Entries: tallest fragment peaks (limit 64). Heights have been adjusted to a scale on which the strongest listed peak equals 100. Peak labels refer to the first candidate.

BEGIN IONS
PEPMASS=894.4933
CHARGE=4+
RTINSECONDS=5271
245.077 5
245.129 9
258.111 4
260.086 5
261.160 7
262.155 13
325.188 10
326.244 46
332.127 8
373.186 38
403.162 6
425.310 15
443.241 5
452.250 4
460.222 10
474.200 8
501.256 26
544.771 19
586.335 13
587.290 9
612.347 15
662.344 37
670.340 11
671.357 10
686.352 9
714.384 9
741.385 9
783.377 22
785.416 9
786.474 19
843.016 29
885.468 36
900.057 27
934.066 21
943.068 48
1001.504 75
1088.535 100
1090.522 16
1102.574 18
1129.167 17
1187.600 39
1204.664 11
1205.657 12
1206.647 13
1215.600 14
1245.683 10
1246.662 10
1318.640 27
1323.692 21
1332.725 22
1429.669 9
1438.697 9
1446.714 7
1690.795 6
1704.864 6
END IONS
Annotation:
ion	m/z
internal PF	245.13
internal LF	261.16
b(3)	326.24
internal PFQ	373.19
b(4)	425.31
internal SPFQ	460.22
y(8)^2	501.26
y(9)^2	544.77
y(5)	612.35
y(6)	741.39
b(14)^2	786.47
b(15)^2	843.02
b(17)-18^2	934.07
b(17)^2	943.07
y(8)	1001.50
y(9)	1088.54
b(20)^2	1129.17
y(10)	1187.60
y(11)	1318.64
y(12)-17	1429.67
y(12)	1446.71
y(14)	1690.80
What it could be:
#1 LVLVKPLGDRGYLFLLSPFQMVSPYEHQTVK, 90%
Formula: C169H264N40O43S
Calculated mass: 3573.9422 Da
Precursor error: +0.5 ppm
Cleavages seen: 12 of 30
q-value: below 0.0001
From protein: Protein TASOR (Tasor, Q69ZR9)
Position in protein: 451-481
Residues whose order the peaks leave open: L1-L3, K5-F14, L16-S17, P18-F19, P24-Y25, H27-K31

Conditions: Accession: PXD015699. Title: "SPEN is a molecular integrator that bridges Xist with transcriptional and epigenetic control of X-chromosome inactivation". The sample originates from Mus musculus. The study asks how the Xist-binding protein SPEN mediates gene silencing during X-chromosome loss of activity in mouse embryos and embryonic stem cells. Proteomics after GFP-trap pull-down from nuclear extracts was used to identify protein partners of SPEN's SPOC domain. Recorded for this sample: material: nuclear extract; extract: GFP-trap immunoprecipitate. The digest was prepared with trypsin. Instrument: Q Exactive HF-X; fragmentation: HCD.